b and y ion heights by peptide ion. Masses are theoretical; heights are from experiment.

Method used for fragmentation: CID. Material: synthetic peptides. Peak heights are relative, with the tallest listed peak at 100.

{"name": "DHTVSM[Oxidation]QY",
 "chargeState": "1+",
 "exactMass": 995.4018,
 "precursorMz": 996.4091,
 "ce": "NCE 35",
 "ions": [[310.140, 8, "y2"], [354.141, 8, "b3"], [453.209, 31, "b4"], [457.175, 8, "y3"], [540.241, 18, "b5"], [544.207, 24, "y4"], [643.276, 12, "y5"], [687.277, 31, "b6"], [744.323, 37, "y6"], [815.335, 100, "b7"], [881.382, 28, "y7"]]}

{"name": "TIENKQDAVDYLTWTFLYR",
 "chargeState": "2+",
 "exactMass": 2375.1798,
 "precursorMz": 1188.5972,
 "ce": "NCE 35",
 "ions": [[338.182, 3, "y2"], [451.266, 19, "y3"], [500.259, 4, "b9++"], [557.772, 8, "b10++"], [586.320, 12, "b5"], [598.335, 33, "y4"], [639.304, 2, "b11++"], [695.846, 3, "b12++"], [699.382, 63, "y5"], [714.378, 11, "b6"], [738.880, 2, "y11++"], [746.370, 3, "b13++"], [829.405, 18, "b7"], [831.912, 1, "y13++"], [839.410, 4, "b14++"], [885.462, 52, "y6"], [889.933, 2, "b15++"], [895.941, 1, "y14++"], [900.442, 17, "b8"], [959.989, 8, "y15++"], [963.468, 1, "b16++"], [986.509, 90, "y7"], [999.511, 42, "b9"], [1017.010, 26, "y16++"], [1020.010, 3, "b17++"], [1081.531, 30, "y17++"], [1099.594, 48, "y8"], [1101.541, 2, "b18++"], [1114.537, 31, "b10"], [1138.073, 2, "y18++"], [1262.657, 58, "y9"], [1277.601, 18, "b11"], [1377.684, 100, "y10"], [1390.685, 36, "b12"], [1476.752, 42, "y11"], [1491.733, 16, "b13"], [1547.789, 34, "y12"], [1662.816, 33, "y13"], [1677.812, 27, "b14"], [1778.859, 15, "b15"], [1790.875, 20, "y14"], [1925.928, 8, "b16"]]}

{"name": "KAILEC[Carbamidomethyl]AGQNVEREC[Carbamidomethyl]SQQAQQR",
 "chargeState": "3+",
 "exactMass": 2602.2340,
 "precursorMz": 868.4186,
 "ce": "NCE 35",
 "ions": [[313.223, 3, "b3"], [426.307, 4, "b4"], [431.236, 1, "y3"], [486.253, 1, "b9++"], [502.273, 3, "y4"], [555.350, 5, "b5"], [630.332, 4, "y5"], [645.802, 9, "y10++"], [710.323, 5, "y11++"], [715.381, 4, "b6"], [735.380, 3, "b13++"], [758.390, 3, "y6"], [759.858, 5, "y12++"], [786.418, 5, "b7"], [799.901, 4, "b14++"], [816.879, 12, "y13++"], [843.439, 1, "b8"], [845.422, 6, "y7"], [879.917, 2, "b15++"], [880.908, 4, "y14++"], [909.419, 36, "y15++"], [923.433, 2, "b16++"], [944.938, 34, "y16++"], [971.498, 3, "b9"], [987.462, 5, "b17++"], [1005.453, 5, "y8"], [1024.953, 83, "y17++"], [1051.491, 3, "b18++"], [1085.541, 1, "b10"], [1087.010, 3, "b19++"], [1089.474, 90, "y18++"], [1134.496, 3, "y9"], [1146.016, 100, "y19++"], [1151.039, 4, "b20++"], [1184.609, 2, "b11"], [1202.558, 64, "y20++"], [1215.068, 3, "b21++"], [1238.077, 68, "y21++"], [1290.597, 2, "y10"], [1313.652, 3, "b12"]]}

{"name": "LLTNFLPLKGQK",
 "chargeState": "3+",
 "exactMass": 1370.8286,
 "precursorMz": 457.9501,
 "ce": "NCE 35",
 "ions": [[227.175, 14, "b2"], [328.223, 2, "b3"], [335.716, 6, "y6++"], [392.258, 2, "y7++"], [465.792, 3, "y8++"], [522.814, 9, "y9++"], [573.372, 100, "y5"], [589.334, 1, "b5"], [613.369, 1, "b11++"], [629.880, 8, "y11++"], [670.425, 3, "y6"]]}

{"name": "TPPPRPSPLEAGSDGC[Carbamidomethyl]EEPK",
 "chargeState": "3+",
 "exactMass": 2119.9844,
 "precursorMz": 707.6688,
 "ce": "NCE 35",
 "ions": [[244.166, 5, "y2"], [296.160, 1, "b3"], [373.208, 3, "y3"], [461.185, 2, "y8++"], [472.272, 4, "b9++"], [489.695, 3, "y9++"], [502.251, 3, "y4"], [525.214, 5, "y10++"], [536.793, 14, "b10++"], [549.314, 2, "b5"], [572.311, 20, "b11++"], [589.735, 2, "y11++"], [600.822, 5, "b12++"], [644.338, 7, "b13++"], [662.281, 3, "y5"], [694.804, 3, "y13++"], [701.852, 1, "b14++"], [719.303, 11, "y6"], [730.362, 1, "b15++"], [733.399, 1, "b7"], [786.846, 2, "y15++"], [810.378, 2, "b16++"], [834.330, 11, "y7"], [864.896, 2, "y16++"], [874.899, 5, "b17++"], [913.423, 14, "y17++"], [921.362, 13, "y8"], [939.420, 19, "b18++"], [943.536, 4, "b9"], [961.949, 100, "y18++"], [978.383, 25, "y9"], [1010.476, 1, "y19++"], [1049.420, 9, "y10"], [1072.579, 5, "b10"], [1143.616, 2, "b11"], [1178.463, 3, "y11"]]}

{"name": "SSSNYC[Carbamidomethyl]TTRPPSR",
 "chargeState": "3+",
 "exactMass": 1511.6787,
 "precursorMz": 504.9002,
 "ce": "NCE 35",
 "ions": [[175.119, 6, "y1"], [306.682, 1, "y5++"], [357.206, 2, "y6++"], [359.204, 1, "y3"], [407.730, 5, "y7++"], [456.257, 9, "y4"], [487.745, 25, "y8++"], [529.222, 4, "b9++"], [539.210, 2, "b5"], [569.277, 22, "y9++"], [626.299, 20, "y10++"], [669.815, 100, "y11++"], [713.405, 5, "y6"]]}

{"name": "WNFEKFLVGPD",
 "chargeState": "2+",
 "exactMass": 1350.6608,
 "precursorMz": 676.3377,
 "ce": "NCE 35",
 "ions": [[231.098, 25, "y2"], [288.119, 56, "y3"], [301.130, 18, "b2"], [353.171, 2, "b5++"], [387.187, 15, "y4"], [448.198, 13, "b3"], [452.742, 2, "y8++"], [500.271, 4, "y5"], [577.241, 8, "b4"], [647.340, 14, "y6"], [705.336, 3, "b5"], [775.435, 21, "y7"], [852.404, 7, "b6"], [904.477, 16, "y8"], [965.488, 28, "b7"], [1051.546, 43, "y9"], [1064.556, 100, "b8"], [1121.578, 21, "b9"], [1165.589, 6, "y10"]]}

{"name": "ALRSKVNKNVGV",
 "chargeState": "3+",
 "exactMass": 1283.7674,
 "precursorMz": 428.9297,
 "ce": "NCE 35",
 "ions": [[175.108, 10, "y2"], [185.128, 2, "b2"], [274.176, 2, "y3"], [278.682, 2, "b5++"], [315.682, 2, "y6++"], [328.216, 28, "b6++"], [341.230, 25, "b3"], [365.216, 12, "y7++"], [385.238, 3, "b7++"], [388.219, 3, "y4"], [449.285, 10, "b8++"], [472.780, 2, "y9++"], [506.307, 10, "b9++"], [516.314, 7, "y5"], [550.830, 5, "y10++"], [556.357, 100, "b5"], [584.352, 92, "b11++"], [607.372, 3, "y11++"], [630.357, 25, "y6"], [655.425, 3, "b6"], [729.425, 3, "y7"], [769.468, 1, "b7"], [897.563, 1, "b8"]]}

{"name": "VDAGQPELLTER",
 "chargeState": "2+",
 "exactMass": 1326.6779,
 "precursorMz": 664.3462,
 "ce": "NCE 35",
 "ions": [[215.103, 2, "b2"], [286.140, 2, "b3"], [304.162, 1, "y2"], [343.161, 2, "b4"], [405.209, 7, "y3"], [471.220, 32, "b5"], [518.293, 5, "y4"], [557.299, 9, "y10++"], [614.812, 1, "y11++"], [631.377, 3, "y5"], [810.399, 3, "b8"], [857.473, 100, "y7"], [923.483, 4, "b9"], [985.531, 2, "y8"], [1042.553, 5, "y9"], [1113.590, 2, "y10"]]}

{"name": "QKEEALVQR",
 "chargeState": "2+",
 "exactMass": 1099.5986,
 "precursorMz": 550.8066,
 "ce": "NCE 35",
 "ions": [[303.178, 44, "y2"], [386.203, 11, "b3"], [402.246, 56, "y3"], [486.777, 22, "y8++"], [515.246, 44, "b4"], [586.283, 56, "b5"], [715.410, 44, "y6"], [844.452, 100, "y7"], [972.547, 22, "y8"]]}

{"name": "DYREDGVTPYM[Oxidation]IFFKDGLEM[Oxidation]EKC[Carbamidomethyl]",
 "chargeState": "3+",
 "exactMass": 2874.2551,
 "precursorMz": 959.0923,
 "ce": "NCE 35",
 "ions": [[307.143, 9, "y2"], [436.186, 5, "y3"], [564.241, 23, "b4"], [583.221, 14, "y4"], [598.765, 9, "b10++"], [636.784, 5, "y10++"], [672.282, 18, "b11++"], [679.268, 55, "b5"], [710.318, 14, "y11++"], [712.264, 9, "y5"], [728.824, 14, "b12++"], [736.290, 9, "b6"], [802.359, 18, "b13++"], [825.348, 5, "y6"], [835.358, 45, "b7"], [840.378, 9, "y13++"], [875.893, 9, "b14++"], [882.370, 59, "y7"], [936.406, 82, "b8"], [939.940, 27, "b15++"], [970.436, 14, "y15++"], [997.396, 100, "y8"], [1020.959, 14, "y16++"], [1082.506, 14, "b18++"], [1099.004, 59, "y18++"], [1125.491, 32, "y9"], [1147.028, 23, "b19++"], [1156.518, 9, "y19++"], [1196.522, 23, "b10"], [1221.039, 14, "y20++"], [1272.560, 32, "y10"], [1285.067, 55, "b21++"], [1343.557, 18, "b11"], [1349.114, 14, "b22++"], [1419.628, 18, "y11"], [1456.641, 18, "b12"], [1532.712, 5, "y12"], [1603.710, 14, "b13"], [1750.778, 9, "b14"]]}

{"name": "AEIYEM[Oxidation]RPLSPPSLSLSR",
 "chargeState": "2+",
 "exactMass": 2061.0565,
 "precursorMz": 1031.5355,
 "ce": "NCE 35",
 "ions": [[728.901, 50, "y13++"], [856.489, 50, "y8"], [931.496, 100, "y16++"], [1153.658, 75, "y11"]]}

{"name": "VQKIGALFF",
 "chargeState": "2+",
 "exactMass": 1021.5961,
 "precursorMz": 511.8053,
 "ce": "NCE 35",
 "ions": [[166.086, 8, "y1"], [228.134, 33, "b2"], [313.155, 29, "y2"], [355.732, 2, "b7++"], [356.229, 7, "b3"], [426.239, 6, "y3"], [429.266, 36, "b8++"], [462.271, 15, "y8++"], [469.313, 11, "b4"], [497.276, 3, "y4"], [526.335, 3, "b5"], [554.297, 5, "y5"], [597.372, 11, "b6"], [667.381, 21, "y6"], [710.456, 21, "b7"], [795.476, 100, "y7"], [857.524, 18, "b8"], [923.535, 6, "y8"]]}

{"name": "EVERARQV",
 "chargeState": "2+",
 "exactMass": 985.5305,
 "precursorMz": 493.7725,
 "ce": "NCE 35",
 "ions": [[229.118, 9, "b2"], [246.145, 3, "y2"], [257.635, 2, "b4++"], [315.196, 52, "y5++"], [371.204, 39, "b6++"], [379.717, 23, "y6++"], [402.246, 8, "y3"], [429.251, 71, "y7++"], [435.233, 100, "b7++"], [473.283, 20, "y4"], [514.262, 4, "b4"], [585.299, 2, "b5"], [741.400, 21, "b6"]]}